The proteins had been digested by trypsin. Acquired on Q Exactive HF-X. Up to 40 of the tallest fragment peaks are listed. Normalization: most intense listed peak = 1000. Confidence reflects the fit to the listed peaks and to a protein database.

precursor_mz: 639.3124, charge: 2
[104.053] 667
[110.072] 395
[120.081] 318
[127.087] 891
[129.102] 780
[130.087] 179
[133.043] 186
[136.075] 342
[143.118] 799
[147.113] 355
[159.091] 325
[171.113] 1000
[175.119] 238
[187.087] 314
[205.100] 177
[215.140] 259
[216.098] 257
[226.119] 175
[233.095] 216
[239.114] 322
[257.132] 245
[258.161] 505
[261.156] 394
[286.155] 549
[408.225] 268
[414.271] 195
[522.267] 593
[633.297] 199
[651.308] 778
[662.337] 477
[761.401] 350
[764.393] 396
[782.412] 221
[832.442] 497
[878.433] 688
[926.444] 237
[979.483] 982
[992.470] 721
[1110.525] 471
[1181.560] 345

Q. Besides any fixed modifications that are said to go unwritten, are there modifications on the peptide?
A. Yes. Present: carbamidomethylation on C3.

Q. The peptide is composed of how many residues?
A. Its length is 11 residues.

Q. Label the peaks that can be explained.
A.
* 147.113 = y1 +K
* 662.337 = y6
* 761.401 = y7 +V
* 832.442 = y8 +A
* 992.470 = y9 +C(cam)
* 286.155 = b2 +VW
* 129.102 = y1-H2O
* 130.087 = y1-NH3
* 258.161 = a2
* 133.043 = immonium C(cam)
* 159.091 = immonium W

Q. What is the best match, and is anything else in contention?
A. VWC(cam)AVSGEELK
Conf.: 99%

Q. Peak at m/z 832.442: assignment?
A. Ion y8 is the peak at m/z 832.442: the last 8 residues (AVSGEELK), charge 1+.

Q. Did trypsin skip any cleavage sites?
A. Zero.